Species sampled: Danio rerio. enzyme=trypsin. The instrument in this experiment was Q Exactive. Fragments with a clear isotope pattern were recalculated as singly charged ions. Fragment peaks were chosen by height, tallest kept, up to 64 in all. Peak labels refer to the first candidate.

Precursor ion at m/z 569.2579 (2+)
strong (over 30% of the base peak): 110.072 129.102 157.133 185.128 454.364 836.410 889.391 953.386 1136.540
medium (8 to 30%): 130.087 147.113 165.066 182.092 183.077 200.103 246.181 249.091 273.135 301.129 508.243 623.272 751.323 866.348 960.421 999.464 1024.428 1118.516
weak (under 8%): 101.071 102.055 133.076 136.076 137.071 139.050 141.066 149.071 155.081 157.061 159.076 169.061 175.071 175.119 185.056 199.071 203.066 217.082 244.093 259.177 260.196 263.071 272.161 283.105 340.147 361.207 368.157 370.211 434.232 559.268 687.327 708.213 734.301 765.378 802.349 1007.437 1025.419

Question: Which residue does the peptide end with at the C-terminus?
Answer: Lysine (K)

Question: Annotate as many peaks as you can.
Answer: 147.113 y1 +K; 246.181 y2 +V; 361.207 y3 +D; 508.243 y4 +M(+15.99); 623.272 y5 +D; 751.323 y6 +Q; 866.348 y7 +D; 953.386 y8 +S; 1024.428 y9 +A; 185.128 b2 +LA; 272.161 b3 +S; 129.102 y1-H2O; 130.087 y1-NH3; 559.268 y5-CH4SO; 687.327 y6-CH4SO; 734.301 y6-NH3; 889.391 y8-CH4SO; 960.421 y9-CH4SO; 157.133 a2; 101.071 imm(Q)

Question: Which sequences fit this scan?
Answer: LASDQDM(+15.99)DVK (secure)

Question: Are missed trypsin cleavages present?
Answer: The peptide contains none.

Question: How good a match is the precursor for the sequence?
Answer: Referenced to the computed m/z of 569.2583, the error is -0.6 ppm.

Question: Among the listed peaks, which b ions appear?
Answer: b2 and b3.